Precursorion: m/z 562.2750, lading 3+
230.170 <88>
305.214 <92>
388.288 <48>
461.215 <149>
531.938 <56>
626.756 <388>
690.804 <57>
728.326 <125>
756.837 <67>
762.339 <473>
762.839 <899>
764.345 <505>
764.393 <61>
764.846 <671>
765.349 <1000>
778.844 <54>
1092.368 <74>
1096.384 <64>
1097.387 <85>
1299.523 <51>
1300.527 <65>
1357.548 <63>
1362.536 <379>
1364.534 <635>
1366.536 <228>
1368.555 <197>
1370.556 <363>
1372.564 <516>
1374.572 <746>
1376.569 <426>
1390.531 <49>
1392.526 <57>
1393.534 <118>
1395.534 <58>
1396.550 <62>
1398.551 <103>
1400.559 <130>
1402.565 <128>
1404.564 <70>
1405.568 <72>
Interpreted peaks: none made
Possible peptides: none found
Measured neutral mass: 1683.803 Da

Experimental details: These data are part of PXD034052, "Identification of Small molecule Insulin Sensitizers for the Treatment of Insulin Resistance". The sample was prepared from Mus musculus. Experimental condition: multiplex: pooled TMTpro-16plex channels of mixed experimental conditions. The digesting enzyme was trypsin. Data were collected with HCD fragmentation on Orbitrap Eclipse.